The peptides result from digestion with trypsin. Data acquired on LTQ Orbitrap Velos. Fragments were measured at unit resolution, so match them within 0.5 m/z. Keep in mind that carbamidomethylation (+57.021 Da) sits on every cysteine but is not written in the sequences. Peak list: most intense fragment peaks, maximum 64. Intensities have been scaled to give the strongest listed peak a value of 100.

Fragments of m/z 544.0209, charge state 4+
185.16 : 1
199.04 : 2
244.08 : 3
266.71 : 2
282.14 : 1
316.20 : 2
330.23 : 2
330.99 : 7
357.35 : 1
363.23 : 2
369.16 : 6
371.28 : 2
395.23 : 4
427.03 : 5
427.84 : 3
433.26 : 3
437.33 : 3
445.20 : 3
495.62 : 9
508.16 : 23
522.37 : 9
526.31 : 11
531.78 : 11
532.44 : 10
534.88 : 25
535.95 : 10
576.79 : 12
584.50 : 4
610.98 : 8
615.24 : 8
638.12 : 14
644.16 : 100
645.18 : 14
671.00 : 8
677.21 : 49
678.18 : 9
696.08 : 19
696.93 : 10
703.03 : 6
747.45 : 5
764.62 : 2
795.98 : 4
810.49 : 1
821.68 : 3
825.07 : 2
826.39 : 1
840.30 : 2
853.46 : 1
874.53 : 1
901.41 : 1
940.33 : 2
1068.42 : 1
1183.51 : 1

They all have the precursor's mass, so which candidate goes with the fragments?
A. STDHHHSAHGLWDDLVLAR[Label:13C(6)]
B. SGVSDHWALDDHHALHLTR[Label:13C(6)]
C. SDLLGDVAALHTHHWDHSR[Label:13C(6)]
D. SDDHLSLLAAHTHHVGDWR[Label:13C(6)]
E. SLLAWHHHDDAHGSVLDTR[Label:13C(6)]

B fits best.

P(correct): 99%
Assigned peaks: 244.08: b3, 330.99: b4, 369.16: y9+++, 395.23: y3, 445.20: y11+++, 495.62: y8++, 532.44: y4, 534.88: b10++, 576.79: y14+++, 610.98: y10++, 615.24: y15+++, 638.12: y16-H2O+++, 644.16: y16+++, 677.21: y17+++, 696.08: y18+++, 703.03: y12++, 764.62: b14++, 795.98: y13++, 840.30: b8, 1068.42: b10